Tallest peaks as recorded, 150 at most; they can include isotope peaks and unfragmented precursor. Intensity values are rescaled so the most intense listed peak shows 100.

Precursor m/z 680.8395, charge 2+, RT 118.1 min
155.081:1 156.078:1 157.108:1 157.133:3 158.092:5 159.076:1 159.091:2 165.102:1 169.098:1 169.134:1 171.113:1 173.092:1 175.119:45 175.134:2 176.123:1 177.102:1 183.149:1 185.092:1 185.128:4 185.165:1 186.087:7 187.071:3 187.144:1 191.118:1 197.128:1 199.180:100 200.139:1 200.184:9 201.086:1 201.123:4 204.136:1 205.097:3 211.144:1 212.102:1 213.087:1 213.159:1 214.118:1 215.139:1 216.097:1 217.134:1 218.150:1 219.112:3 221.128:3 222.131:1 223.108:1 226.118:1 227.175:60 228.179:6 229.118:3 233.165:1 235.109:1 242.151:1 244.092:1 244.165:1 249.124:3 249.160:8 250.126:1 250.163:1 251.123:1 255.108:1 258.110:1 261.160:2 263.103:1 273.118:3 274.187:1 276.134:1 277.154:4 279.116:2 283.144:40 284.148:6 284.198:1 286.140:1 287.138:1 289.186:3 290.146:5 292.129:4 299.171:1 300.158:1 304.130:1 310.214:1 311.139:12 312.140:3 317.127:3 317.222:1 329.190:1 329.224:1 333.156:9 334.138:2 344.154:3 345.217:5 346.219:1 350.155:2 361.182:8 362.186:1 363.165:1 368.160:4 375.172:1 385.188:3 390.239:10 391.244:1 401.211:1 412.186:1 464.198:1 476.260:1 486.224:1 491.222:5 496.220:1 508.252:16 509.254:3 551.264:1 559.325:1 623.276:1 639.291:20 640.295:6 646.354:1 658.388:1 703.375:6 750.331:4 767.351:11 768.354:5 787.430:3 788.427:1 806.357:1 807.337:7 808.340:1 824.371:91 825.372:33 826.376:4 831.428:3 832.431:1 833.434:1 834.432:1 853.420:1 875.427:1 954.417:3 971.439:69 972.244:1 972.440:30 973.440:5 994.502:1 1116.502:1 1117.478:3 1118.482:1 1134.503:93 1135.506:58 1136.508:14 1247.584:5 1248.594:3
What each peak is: 157.108 [y(1)-H2O], 158.092 [y(1)-NH3], 159.076 [int. AD-CO], 175.119 [y(1)], 176.123 [y(1) isotope], 177.102 [int. FG-CO], 186.087 [int. GQ], 187.071 [int. AD], 191.118 [int. FA-CO], 199.180 [a(2)], 200.184 [a(2) isotope], 205.097 [int. FG], 219.112 [int. FA], 227.175 [b(2)], 228.179 [b(2) isotope], 249.160 [int. IY-CO], 250.163 [int. IY-CO isotope], 251.123 [int. MF-CO], 273.118 [y(2)-NH3], 277.154 [int. IY], 279.116 [int. MF], 283.144 [int. YF-CO], 284.148 [int. YF-CO isotope], 290.146 [y(2)], 311.139 [int. YF], 312.140 [int. YF isotope], 317.127 [int. GQM], 333.156 [int. FGQ], 334.138 [int. FAD], 344.154 [y(3)-NH3], 350.155 [int. MFA], 361.182 [y(3)], 362.186 [y(3) isotope], 368.160 [int. YFG], 375.172 [y(6)-H2O++], 390.239 [b(3)], 391.244 [b(3) isotope], 464.198 [int. FGQM], 486.224 [y(8)++], 491.222 [y(4)-NH3], 496.220 [int. YFGQ], 508.252 [y(4)], 509.254 [y(4) isotope], 639.291 [y(5)], 640.295 [y(5) isotope], 750.331 [y(6)-NH3], 767.351 [y(6)], 768.354 [y(6) isotope], 806.357 [y(7)-H2O], 807.337 [y(7)-NH3], 808.340 [y(7)-NH3 isotope], 824.371 [y(7)], 825.372 [y(7) isotope], 826.376 [y(7) 2nd isotope], 853.420 [b(7)], 954.417 [y(8)-NH3], 971.439 [y(8)], 972.440 [y(8) isotope], 973.440 [y(8) 2nd isotope], 1116.502 [y(9)-H2O], 1117.478 [y(9)-NH3], 1118.482 [y(9)-NH3 isotope], 1134.503 [y(9)], 1135.506 [y(9) isotope], 1136.508 [y(9) 2nd isotope], 1247.584 [y(10)], 1248.594 [y(10) isotope]
Proposed sequence: LIYFGQMFADR (99%)
PTMs: none | Molecular formula: C64H93N15O16S | Calculated monoisotopic mass: 1359.6645 Da | Error: -0.1 ppm | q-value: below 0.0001 | Source protein: Thioesterase family protein (SPO0836, Q5LV66) | Location: 104-114 | Organism: Ruegeria pomeroyi | Neutral mass: 1359.664 Da

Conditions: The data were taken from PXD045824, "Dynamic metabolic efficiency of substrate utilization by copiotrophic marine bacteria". Species listed for the study: Alteromonas macleodii and Ruegeria pomeroyi DSS-3. Sample conditions: strain: DSS-3; material: cells; medium: acetate. Digestion: trypsin. The experiment used Orbitrap Fusion as its mass spectrometer.